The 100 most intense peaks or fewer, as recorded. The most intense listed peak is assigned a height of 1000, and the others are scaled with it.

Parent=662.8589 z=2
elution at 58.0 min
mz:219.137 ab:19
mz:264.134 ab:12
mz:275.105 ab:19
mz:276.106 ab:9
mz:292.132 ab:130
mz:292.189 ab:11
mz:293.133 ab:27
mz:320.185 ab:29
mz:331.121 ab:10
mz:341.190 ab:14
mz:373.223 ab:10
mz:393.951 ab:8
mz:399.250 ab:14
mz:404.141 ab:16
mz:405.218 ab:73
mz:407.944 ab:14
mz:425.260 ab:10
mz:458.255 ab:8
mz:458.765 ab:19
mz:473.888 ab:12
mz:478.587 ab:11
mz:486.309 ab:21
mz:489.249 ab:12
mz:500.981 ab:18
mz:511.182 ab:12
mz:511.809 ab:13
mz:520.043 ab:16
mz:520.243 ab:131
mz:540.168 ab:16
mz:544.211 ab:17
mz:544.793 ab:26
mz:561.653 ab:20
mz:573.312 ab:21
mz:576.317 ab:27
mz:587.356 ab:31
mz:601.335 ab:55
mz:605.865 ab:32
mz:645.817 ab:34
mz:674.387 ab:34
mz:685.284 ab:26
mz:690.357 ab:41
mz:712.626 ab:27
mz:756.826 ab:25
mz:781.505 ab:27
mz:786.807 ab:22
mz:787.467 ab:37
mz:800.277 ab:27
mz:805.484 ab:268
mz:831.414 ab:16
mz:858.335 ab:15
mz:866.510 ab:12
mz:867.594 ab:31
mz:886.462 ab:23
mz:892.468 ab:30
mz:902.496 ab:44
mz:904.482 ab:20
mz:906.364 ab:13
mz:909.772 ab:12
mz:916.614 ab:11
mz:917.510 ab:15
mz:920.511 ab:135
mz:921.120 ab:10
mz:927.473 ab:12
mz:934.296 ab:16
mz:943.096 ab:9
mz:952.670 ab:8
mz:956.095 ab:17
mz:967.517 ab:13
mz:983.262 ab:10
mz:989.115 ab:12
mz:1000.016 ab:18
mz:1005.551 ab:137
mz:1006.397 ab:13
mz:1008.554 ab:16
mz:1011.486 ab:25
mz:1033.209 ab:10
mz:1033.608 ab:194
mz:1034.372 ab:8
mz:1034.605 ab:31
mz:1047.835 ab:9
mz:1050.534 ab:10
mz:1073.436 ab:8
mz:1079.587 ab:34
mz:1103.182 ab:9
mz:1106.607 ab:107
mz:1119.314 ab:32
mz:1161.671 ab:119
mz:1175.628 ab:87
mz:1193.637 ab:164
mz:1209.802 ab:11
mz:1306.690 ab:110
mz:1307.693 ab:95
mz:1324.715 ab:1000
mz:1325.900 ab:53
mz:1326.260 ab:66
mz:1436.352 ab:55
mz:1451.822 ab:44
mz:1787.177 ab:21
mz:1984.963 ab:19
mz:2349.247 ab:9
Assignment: YQLDPKFITSI (confidence 99%)
Modifications: none
Elemental formula: C63H97N13O18
Theoretical neutral mass: 1323.7075 Da
Intensity explained: 64%
Backbone bonds with an ion: 8 of 10
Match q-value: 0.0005
Protein match: Epithelial cell adhesion molecule (EPCAM, P16422)
Position in protein: 174-184
Species: Homo sapiens
Marked peaks: y(2) +SI (219.137) | y(3) +T (320.185) | y(7) (805.484) | y(8) +D (920.511) | y(9) +L (1033.608) | y(10) +Q (1161.671) | b(2) +YQ (292.132) | b(3) +L (405.218) | b(4) +D (520.243) | b(7) +PKF (892.468) | b(8) +I (1005.551) | b(9) +T (1106.607) | b(10) +S (1193.637) | y(8)-H2O (902.496) | b(2)-NH3 (275.105) | b(9)-H2O++ (544.793) | b(10)-H2O (1175.628) | a(2) (264.134) | p (1324.715) | DPK internal (341.190) | PKF internal (373.223) | PKFI internal (486.309) | PKFIT internal (587.356) | PKFITS internal (674.387) | b(2) isotope (293.133) | y(9) isotope (1034.605)

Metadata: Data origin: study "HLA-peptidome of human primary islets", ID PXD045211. The specimen is from Homo sapiens. Sample conditions: material: pancreatic islets; clinical group: non-diabetic donor; treatment: none (untreated); extract: HLA class I-bound peptides (W6/32 immunoprecipitation). No protease was added before measurement. Measured on timsTOF SCP.